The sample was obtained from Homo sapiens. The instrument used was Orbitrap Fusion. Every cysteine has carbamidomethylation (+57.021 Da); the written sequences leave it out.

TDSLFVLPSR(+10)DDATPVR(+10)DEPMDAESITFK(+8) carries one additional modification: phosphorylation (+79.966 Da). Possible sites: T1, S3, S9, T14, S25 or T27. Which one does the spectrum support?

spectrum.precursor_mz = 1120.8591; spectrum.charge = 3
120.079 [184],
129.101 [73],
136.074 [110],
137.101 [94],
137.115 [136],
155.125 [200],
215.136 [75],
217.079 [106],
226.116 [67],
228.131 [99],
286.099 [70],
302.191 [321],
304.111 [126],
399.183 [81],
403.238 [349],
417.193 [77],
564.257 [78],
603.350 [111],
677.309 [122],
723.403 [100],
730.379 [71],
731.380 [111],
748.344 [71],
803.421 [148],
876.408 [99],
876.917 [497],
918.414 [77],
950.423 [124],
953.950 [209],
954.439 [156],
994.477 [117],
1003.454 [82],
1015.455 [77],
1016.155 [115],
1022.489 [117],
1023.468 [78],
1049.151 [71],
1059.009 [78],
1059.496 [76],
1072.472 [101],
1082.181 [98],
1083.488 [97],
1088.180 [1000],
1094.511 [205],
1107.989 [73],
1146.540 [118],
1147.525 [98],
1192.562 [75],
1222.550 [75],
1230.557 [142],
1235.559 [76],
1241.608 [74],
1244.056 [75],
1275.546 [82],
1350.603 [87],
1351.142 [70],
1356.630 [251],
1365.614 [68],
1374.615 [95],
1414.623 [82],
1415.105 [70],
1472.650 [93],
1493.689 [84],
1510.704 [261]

The modified site is T14, giving TDSLFVLPSR(+10)DDAT(ph)PVR(+10)DEPMDAESITFK(+8). Placement on T14 fits b11 at 1241.608 and b12 at 1356.630; placement on S9 does not. Ion evidence (b3 at 304.111, b12 at 1356.630 and y25++ at 1472.650) fits T14, not S3. The observation of y7 at 803.421, y15++ at 876.917 and y10 at 1146.540 is consistent with T14 and inconsistent with S25.

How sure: very high, 98%
Peak labels: 1088.18 -> prec-H3PO4+++; 876.92 -> y15++; 403.24 -> y3; 302.19 -> y2; 1510.70 -> b14-H3PO4; 1356.63 -> b12; 953.95 -> y17-H3PO4++; 155.13 -> y1; 120.08 -> imm F; 954.44 -> y17-H3PO4++ isotope; 803.42 -> y7; 1230.56 -> b22-H3PO4++; 137.12 -> y1-H2O; 304.11 -> b3; 1146.54 -> y10; 994.48 -> b18-H3PO4++; 603.35 -> y5; 217.08 -> b2; 1147.53 -> b20-H2O++; 1472.65 -> y25++; 399.18 -> b4-H2O; 1059.01 -> b19-H3PO4++; 564.26 -> b5; 417.19 -> b4; 1059.50 -> b19-H3PO4++ isotope; 215.14 -> internal IT; 1244.06 -> y22-H3PO4++; 1241.61 -> b11; 1107.99 -> b19++; 286.10 -> b3-H2O